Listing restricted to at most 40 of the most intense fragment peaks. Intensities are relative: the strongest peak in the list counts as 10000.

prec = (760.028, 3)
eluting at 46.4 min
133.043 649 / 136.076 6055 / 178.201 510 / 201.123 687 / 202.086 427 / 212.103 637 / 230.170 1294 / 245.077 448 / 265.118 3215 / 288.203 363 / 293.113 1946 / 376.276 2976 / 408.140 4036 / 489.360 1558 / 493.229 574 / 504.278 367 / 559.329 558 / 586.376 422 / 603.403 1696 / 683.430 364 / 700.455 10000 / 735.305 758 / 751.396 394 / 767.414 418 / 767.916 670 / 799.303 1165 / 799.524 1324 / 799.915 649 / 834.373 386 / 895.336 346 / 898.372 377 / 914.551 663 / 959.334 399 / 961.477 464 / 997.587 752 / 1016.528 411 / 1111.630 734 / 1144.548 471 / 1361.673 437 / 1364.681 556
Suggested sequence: YEDIC(+57.02)PSTHNM(+15.99)DVPNIK(+229.16) - 0.95
PTMs: carbamidomethylation on C5, oxidation on M11 and a TMT 6/10/11-plex tag on K17; Monoisotopic mass: 2277.0609 Da; Cleavages seen: 8 of 16; Neutral mass: 2277.062 Da; Residues the ladder does not order: Y1-E2, I4-M11
Assignments: 376.276 -> y1, 489.360 -> y2, 603.403 -> y3, 700.455 -> y4, 799.524 -> y5, 914.551 -> y6, 293.113 -> b2, 408.140 -> b3, 586.376 -> y3-NH3, 683.430 -> y4-NH3, 997.587 -> y7-CH4SO, 1111.630 -> y8-CH4SO, 265.118 -> a2, 212.103 -> int(PN), 245.077 -> int(ED), 133.043 -> Imm-C(cam), 136.076 -> Imm-Y, 230.170 -> intact tag

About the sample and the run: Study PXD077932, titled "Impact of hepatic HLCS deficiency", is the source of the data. Organism: Mus musculus. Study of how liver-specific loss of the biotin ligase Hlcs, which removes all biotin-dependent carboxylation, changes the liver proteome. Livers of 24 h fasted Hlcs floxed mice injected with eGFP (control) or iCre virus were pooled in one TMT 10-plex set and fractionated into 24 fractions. Conditions of this sample: run type: fraction series; material: liver; genotype: Hlcs floxed; time: 24 h fasted; tmt mix: eGFP-injected control and iCre-injected Hlcs liver knockout; fraction: 24. The sample was digested using trypsin. Fragmentation by HCD; spectra measured on Orbitrap Fusion Lumos.